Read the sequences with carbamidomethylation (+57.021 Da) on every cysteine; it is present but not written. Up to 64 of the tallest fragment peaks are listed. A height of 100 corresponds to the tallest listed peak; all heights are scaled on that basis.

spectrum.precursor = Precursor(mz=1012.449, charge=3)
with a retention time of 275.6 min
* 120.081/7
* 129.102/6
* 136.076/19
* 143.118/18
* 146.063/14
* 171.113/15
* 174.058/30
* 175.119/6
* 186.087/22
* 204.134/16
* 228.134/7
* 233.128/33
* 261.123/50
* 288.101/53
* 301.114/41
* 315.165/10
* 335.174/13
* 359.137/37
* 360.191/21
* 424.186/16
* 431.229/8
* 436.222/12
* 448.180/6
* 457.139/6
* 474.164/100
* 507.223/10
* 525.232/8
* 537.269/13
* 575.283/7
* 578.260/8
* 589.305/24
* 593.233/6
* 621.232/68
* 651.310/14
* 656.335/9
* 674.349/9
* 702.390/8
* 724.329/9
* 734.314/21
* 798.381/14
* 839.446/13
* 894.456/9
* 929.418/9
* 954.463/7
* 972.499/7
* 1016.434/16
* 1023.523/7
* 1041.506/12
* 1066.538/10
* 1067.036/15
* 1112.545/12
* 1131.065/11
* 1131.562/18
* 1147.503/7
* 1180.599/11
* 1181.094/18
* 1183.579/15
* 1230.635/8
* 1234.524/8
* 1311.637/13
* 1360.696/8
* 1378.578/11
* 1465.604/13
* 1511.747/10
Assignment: (ac)-MNADFLLPYYTAQSGSSMSMFNTTMGK
Confidence: 0.99
Modifications: acetylation on the N-terminus
Formula: C132H199N31O43S4
Theoretical neutral mass: 3034.3221 Da
Source protein: Golgi-associated RAB2 interactor protein 4 (GARIN4, Q8IYT1)
Position in protein: 1-27
Neutral mass: 3034.325 Da
Fragment ions:
mz,ion
474.164,b4
621.232,b5
288.101,b2
261.123,internal PY
301.114,internal NAD
359.137,b3
233.128,internal PY-CO
174.058,b1
186.087,internal NA
734.314,b6
136.076,imm Y
204.134,y2
424.186,internal PYY
651.310,y6
798.381,y7
146.063,a1
335.174,y3
1465.604,y14
537.269,y5
436.222,y4
1378.578,y13
929.418,y8
724.329,internal PYYTAQ
1234.524,y11
525.232,internal PYYT
120.081,imm F
457.139,b4-NH3
448.180,internal NADF
129.102,y1-H2O

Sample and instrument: organism=Homo sapiens. Conditions of this sample: material: ejaculated spermatozoa. Proteolysis: trypsin. Ions fragmented via HCD.